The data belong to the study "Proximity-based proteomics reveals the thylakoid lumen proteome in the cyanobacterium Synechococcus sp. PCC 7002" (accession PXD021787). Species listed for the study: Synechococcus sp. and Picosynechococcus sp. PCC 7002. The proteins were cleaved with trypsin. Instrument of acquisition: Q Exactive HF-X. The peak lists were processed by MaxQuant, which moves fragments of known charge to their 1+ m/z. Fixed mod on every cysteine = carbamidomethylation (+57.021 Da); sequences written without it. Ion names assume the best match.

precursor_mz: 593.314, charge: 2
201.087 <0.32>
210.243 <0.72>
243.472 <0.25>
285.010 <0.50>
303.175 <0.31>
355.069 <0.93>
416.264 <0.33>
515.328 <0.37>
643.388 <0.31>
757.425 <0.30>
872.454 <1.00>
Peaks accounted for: y2 (303.18) | y3 (416.26) | y4 (515.33) | y5 (643.39) | y6 (757.43) | y7 (872.45) | b2 (201.09)
Leading candidate: EAIDNQVIQR
Conf.: firm, 99%
Mods: none | Molecular formula: C49H84N16O18 | Intensity explained: 55% | Bond coverage: 7 of 9 | Source protein: Phosphate acyltransferase (plsX, B1XPH6) | Location: 321-330 | Precursor neutral mass: 1184.613 Da | Stretches of unproven order: E1-A2, Q9-R10